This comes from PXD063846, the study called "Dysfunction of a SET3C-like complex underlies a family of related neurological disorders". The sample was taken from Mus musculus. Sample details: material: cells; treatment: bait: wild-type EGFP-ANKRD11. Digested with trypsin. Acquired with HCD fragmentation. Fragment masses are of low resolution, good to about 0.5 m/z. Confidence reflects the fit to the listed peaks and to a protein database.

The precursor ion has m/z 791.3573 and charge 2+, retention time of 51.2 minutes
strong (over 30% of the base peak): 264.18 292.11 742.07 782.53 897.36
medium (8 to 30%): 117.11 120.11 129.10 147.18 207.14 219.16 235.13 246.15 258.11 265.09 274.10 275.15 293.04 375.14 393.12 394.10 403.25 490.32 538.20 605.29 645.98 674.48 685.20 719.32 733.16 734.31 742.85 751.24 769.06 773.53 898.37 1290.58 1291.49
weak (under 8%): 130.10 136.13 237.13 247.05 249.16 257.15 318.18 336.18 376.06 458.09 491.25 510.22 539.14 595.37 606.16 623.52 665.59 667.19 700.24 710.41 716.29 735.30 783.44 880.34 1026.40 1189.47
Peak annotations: y1 at 147.18 | y2 at 275.15 | y3 at 403.25 | y4 at 490.32 | y5 at 605.29 | y6 at 734.31 | y7 at 897.36 | y8 at 1026.40 | y9 at 1189.47 | y9++ at 595.37 | y10 at 1290.58 | y10++ at 645.98 | y11++ at 719.32 | b2 at 292.11 | b3 at 393.12 | b5 at 685.20 | y1-H2O at 129.10 | y2-H2O at 257.15 | y2-NH3 at 258.11 | y6-H2O at 716.29 | y7-NH3 at 880.34 | y11-H2O++ at 710.41 | b2-H2O at 274.10 | b3-H2O at 375.14 | b4-H2O at 538.20 | b5-H2O at 667.19 | a1 at 117.11 | a2 at 264.18 | precursor-H2O++ at 782.53 | imm F at 120.11 | imm Y at 136.13 | b3-H2O isotope at 376.06 | y4 isotope at 491.25 | b4-H2O isotope at 539.14 | y5 isotope at 606.16 | y6 isotope at 735.30 | y7 isotope at 898.37 | y10 isotope at 1291.49
Likeliest peptide: [+57.0215]-SFTYEYEDSKQK (prob. 0.70)
Observed mass: 1580.700 Da